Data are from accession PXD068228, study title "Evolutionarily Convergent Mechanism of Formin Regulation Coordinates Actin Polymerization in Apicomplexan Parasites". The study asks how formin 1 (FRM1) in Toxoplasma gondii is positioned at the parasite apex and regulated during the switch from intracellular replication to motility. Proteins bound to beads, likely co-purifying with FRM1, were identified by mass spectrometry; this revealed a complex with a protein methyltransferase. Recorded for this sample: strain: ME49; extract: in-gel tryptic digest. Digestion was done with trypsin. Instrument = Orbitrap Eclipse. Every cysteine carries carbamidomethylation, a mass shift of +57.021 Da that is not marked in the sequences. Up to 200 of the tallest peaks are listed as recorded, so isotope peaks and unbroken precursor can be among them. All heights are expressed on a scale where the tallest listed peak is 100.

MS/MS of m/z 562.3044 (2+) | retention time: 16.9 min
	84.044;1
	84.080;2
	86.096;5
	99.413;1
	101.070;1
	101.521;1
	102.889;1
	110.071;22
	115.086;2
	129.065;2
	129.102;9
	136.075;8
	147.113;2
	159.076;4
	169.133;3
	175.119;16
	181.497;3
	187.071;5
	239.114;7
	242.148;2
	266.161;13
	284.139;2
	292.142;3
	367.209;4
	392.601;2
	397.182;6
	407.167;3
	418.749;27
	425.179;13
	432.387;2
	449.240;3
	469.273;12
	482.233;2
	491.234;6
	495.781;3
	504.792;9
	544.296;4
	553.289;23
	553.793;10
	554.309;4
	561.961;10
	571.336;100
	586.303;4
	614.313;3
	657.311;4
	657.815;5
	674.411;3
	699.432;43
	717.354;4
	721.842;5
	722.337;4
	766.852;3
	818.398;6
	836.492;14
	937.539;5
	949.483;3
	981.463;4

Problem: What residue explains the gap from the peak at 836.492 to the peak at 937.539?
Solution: A residue mass of 101.048, that of threonine (T), matches the observed gap of 101.047.

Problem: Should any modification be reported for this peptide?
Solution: Modifications to report: none.

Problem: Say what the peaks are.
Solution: 175.119: y1, 571.336: y4, 699.432: y5, 836.492: y6, 418.749: y6++, 937.539: y7, 469.273: y7++, 504.792: y8++, 187.071: b2, 425.179: b4, 949.483: b8, 554.309: y4-NH3, 495.781: y8-H2O++, 407.167: b4-H2O, 818.398: b7-H2O, 159.076: a2, 397.182: a4, 239.114: int TH, 266.161: int HK, 284.139: int PW, 367.209: int THK, 84.080: imm K-NH3, 86.096: imm L/I, 110.071: imm H

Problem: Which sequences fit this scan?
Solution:
* DATHKPWLR: 99%

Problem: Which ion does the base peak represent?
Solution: m/z 571.336 is due to y4, that is, the last 4 residues (PWLR), charge 1+.